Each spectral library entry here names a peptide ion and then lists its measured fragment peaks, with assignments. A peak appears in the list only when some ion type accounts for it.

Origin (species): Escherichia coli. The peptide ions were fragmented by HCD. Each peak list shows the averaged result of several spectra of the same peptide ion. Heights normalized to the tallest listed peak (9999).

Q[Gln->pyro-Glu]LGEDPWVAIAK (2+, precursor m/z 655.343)
102.055 : 2639 = imm E / 129.102 : 1875 = y1-H2O / 130.086 : 878 = y1-NH3 / 147.113 : 2231 = y1 / 159.076 : 1374 = internal GE-CO
159.092 : 653 = imm W / 185.092 : 318 = internal DP-CO / 187.071 : 9999 = internal GE / 197.128 : 1857 = a2 / 200.139 : 633 = y2-H2O
201.123 : 339 = y2-NH3 / 213.087 : 287 = internal DP / 218.150 : 5039 = y2 / 225.123 : 2622 = b2 / 227.066 : 674 = internal ED-H2O
245.076 : 1074 = internal ED / 254.150 : 651 = a3 / 256.144 : 2778 = internal PW-CO / 282.145 : 379 = b3 / 284.088 : 3493 = internal GED-H2O
284.138 : 2440 = internal PW / 284.196 : 212 = internal VAI / 300.155 : 152 = internal LGE / 302.098 : 4824 = internal GED / 331.233 : 1689 = y3
357.191 : 303 = internal WVA / 383.207 : 1946 = internal PWV / 392.739 : 3381 = y7^2 / 402.271 : 4851 = y4 / 411.187 : 590 = b4
450.252 : 343 = y8^2 / 454.244 : 2925 = internal PWVA / 498.233 : 488 = internal DPWV / 501.339 : 2333 = y5 / 508.203 : 633 = b5-H2O
526.214 : 851 = b5 / 534.279 : 171 = y10-H2O^2 / 567.328 : 1161 = internal PWVAI / 605.256 : 139 = b6-H2O / 623.266 : 559 = b6
638.367 : 652 = internal PWVAIA / 687.418 : 1543 = y6 / 781.350 : 503 = a7 / 784.470 : 8110 = y7 / 791.335 : 215 = b7-H2O
809.345 : 527 = b7 / 881.484 : 120 = y8-H2O / 899.497 : 2912 = y8 / 908.413 : 301 = b8 / 909.429 : 111 = b8 13C
979.449 : 177 = b9 / 1010.527 : 107 = y9-H2O / 1028.532 : 156 = y9 / 1067.552 : 129 = y10-H2O / 1085.561 : 219 = y10
ID confidence: 99%